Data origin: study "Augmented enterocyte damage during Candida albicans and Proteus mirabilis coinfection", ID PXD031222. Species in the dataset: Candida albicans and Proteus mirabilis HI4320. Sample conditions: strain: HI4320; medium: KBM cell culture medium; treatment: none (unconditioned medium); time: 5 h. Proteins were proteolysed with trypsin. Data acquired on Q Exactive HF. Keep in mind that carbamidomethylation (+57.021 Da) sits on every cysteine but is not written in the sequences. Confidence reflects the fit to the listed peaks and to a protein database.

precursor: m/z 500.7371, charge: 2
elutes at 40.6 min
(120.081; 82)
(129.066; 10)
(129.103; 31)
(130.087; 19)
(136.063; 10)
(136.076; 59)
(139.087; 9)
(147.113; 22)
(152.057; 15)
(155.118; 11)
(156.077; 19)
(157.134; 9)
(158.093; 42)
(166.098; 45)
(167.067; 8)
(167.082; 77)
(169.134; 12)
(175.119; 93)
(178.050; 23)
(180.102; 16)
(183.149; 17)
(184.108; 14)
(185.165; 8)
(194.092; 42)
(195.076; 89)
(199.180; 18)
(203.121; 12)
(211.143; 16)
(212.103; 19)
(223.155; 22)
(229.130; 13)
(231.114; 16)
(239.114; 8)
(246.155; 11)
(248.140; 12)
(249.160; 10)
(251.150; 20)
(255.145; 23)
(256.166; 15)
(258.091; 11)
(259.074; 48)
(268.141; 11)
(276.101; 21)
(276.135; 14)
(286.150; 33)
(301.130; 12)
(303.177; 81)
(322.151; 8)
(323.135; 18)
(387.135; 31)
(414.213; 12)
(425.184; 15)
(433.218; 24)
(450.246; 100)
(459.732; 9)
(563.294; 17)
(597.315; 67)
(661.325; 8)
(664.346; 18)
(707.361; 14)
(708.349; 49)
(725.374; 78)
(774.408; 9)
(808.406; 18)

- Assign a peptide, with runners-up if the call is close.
  1. QM[Oxidation]QFFGAR - confident, 99%

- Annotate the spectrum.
  120.081 (imm F), 129.066 (int(GA)), 158.093 (y1-NH3), 175.119 (y1), 212.103 (b2-CH4SO), 229.130 (y2-NH3), 246.155 (y2), 248.140 (int(QF-CO)), 258.091 (b2-H2O), 259.074 (b2-NH3), 276.101 (b2), 276.135 (int(QF)), 286.150 (y3-NH3), 303.177 (y3), 387.135 (b3-NH3), 433.218 (y4-NH3), 450.246 (y4), 597.315 (y5), 708.349 (y6-NH3), 725.374 (y6), 808.406 (y7-CH4SO)

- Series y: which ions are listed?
  y1, y2, y3, y4, y5 and y6.